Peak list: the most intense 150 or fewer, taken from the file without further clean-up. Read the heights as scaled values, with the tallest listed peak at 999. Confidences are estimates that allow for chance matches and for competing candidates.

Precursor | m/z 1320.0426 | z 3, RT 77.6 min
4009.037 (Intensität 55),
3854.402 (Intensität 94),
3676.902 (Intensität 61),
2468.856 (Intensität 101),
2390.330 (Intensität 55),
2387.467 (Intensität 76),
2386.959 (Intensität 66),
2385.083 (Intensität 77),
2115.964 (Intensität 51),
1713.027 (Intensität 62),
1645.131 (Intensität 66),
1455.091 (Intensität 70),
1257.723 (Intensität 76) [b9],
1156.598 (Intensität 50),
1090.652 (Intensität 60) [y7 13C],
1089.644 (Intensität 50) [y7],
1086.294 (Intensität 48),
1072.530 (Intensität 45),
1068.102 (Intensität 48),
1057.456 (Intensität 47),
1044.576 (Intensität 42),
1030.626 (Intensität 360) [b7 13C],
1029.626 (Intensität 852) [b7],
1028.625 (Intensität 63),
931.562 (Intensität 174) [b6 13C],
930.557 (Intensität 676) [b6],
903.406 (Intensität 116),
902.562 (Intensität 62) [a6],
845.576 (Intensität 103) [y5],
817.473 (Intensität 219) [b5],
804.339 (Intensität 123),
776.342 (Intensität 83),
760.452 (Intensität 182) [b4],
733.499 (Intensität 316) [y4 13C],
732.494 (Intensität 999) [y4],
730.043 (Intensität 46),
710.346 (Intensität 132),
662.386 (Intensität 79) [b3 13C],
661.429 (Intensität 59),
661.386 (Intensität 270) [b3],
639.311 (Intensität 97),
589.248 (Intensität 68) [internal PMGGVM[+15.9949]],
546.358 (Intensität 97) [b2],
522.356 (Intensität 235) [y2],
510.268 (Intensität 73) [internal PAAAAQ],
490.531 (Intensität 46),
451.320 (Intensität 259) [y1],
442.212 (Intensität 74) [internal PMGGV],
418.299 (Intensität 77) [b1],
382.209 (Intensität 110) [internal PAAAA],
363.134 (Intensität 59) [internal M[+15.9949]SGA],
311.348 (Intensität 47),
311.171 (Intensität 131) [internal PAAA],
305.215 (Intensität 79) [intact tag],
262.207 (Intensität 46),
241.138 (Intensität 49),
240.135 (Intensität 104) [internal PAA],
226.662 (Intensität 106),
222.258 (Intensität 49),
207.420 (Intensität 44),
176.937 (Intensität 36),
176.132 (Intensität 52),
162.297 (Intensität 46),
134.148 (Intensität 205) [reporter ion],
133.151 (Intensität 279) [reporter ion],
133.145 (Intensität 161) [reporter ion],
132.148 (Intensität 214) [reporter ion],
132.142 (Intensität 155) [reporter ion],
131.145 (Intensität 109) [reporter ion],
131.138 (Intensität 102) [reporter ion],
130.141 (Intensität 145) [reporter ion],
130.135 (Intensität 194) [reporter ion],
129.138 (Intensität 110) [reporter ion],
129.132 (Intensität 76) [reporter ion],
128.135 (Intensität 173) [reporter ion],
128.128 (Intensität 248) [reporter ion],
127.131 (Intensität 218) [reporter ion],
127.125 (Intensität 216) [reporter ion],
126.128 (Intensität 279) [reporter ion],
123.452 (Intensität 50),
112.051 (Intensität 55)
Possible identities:
  [+304.2071]-IQDVGLVPMGGVM[+15.9949]SGAVPAAAAQEAVEEDIPIAK[+304.2071]	0.85
  [+304.2071]-IQDVGLVPM[+15.9949]GGVMSGAVPAAAAQEAVEEDIPIAK[+304.2071]	0.05
The peaks do not settle the modification site.
Chemical formula: C161[13C]14H291N39[15N]4O55S2; Precursor mass error: -0.7 ppm; Matched intensity: 78%; Bonds covered: 13 of 33; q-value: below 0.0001; Protein: Large ribosomal subunit protein bL12m (MRPL12, P52815); Location: 92-125; Protein's organism: Homo sapiens; Observed mass: 3957.106 Da; Order taken from the database: P8-M9, G10-E27, E28-D29, P31-I32

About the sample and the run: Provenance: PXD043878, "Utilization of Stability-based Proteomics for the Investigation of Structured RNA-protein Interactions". The sample is from Homo sapiens. Sample conditions: strain: LNCaP; material: nuclear lysate. Digestion of the proteins employed trypsin. Fragmentation: HCD; instrument: Orbitrap Exploris 480.